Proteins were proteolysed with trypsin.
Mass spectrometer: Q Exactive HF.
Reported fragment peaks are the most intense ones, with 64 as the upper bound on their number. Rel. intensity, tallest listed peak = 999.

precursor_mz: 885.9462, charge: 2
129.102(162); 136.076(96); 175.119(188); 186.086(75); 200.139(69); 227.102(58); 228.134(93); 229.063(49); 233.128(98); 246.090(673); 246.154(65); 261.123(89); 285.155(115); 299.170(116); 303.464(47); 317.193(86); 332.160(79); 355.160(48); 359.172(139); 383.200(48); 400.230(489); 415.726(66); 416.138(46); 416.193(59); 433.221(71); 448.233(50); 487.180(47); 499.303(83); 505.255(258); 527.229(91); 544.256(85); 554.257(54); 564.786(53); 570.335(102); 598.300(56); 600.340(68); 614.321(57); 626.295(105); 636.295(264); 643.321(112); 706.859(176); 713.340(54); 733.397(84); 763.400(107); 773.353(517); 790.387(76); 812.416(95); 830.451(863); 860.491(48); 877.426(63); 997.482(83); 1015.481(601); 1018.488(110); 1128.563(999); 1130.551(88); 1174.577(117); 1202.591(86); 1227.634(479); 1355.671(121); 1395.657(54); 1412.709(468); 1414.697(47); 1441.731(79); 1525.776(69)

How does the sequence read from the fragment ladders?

The precursor is at m/z 885.9462, its charge is 2+, and its neutral mass is 1769.878 Da.

From the C-terminus, the y series, with water plus one proton (19.018) as its origin:
y1 175.119: +156.101 = R
y2 246.154: +71.035 = A
y3 317.193: +71.039 = A
y4 448.233: +131.040 = M
y5 505.255: +57.022 = G
y6 636.295: +131.040 = M
y7 773.353: +137.058 = H
y9 1015.481: +242.128 = a mass that would fit E + L/I, or K + N
y10 1128.563: +113.082 = L/I
y11 1227.634: +99.071 = V
y13 1412.709: +185.075 = a mass that would fit A + N, or G + Q
MH+ - last y ion: 358.18 = a stretch that the mass alone does not identify

b fragments, read from the N-terminus, starting with one proton (1.007):
b2 246.090: +245.083 = a mass that would fit M + N
b3 359.172: +113.082 = L/I
b4 416.193: +57.021 = G
b5 544.256: +128.063 = Q
b6 643.321: +99.065 = V

Putting the steps together: {245.083}LGQVL{242.128}HMGMAAR. This is not a full sequence. Read L as L or I.

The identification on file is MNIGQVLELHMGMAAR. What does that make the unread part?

- MN: calculated 245.083, observed 245.083
- EL: calculated 242.127, observed 242.128
Calculated mass 1769.874 Da; observed 1769.878 Da.

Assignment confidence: 0.99
Ion assignments: 175.119 -> y1 +R, 246.154 -> y2 +A, 317.193 -> y3 +A, 448.233 -> y4 +M, 505.255 -> y5 +G, 636.295 -> y6 +M, 773.353 -> y7 +H, 1015.481 -> y9 +EL, 1128.563 -> y10 +L, 564.786 -> y10^2, 1227.634 -> y11 +V, 614.321 -> y11^2, 1412.709 -> y13 +GQ, 706.859 -> y13^2, 763.400 -> y14^2 +I, 246.090 -> b2 +MN, 359.172 -> b3 +I, 416.193 -> b4 +G, 544.256 -> b5 +Q, 643.321 -> b6 +V, 229.063 -> b2-17, 527.229 -> b5-17, 626.295 -> b6-17, 877.426 -> precursor-17^2, 186.086 -> internal GQ, 200.139 -> internal NI-28, 228.134 -> internal NI, 285.155 -> internal NIG, 299.170 -> internal IGQ